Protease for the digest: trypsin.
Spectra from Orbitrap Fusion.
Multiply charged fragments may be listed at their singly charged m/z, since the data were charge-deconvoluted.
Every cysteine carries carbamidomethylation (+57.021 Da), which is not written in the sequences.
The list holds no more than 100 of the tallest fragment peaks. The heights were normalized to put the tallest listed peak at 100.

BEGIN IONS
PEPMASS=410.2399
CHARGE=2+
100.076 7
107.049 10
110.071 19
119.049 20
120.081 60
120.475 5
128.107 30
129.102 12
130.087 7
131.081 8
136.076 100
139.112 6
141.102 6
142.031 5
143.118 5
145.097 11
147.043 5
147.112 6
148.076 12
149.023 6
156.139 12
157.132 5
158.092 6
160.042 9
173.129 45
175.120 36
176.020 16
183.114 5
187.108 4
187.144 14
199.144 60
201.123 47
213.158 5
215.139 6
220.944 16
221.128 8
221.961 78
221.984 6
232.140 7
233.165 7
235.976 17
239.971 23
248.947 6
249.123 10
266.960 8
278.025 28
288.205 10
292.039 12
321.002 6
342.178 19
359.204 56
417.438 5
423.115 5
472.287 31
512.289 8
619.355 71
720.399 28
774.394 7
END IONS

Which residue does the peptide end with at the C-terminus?
Arginine (R).

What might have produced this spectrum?
VTFLPSR
Reliability: fairly high, 95%
Not ruled out: -

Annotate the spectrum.
619.355: y5, 120.081: imm(F), 359.204: y3, 201.123: b2, 173.129: a2, 175.120: y1, 472.287: y4, 720.399: y6, 342.178: y3-NH3, 158.092: y1-NH3, 183.114: b2-H2O

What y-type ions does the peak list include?
y1, y3, y4, y5 and y6.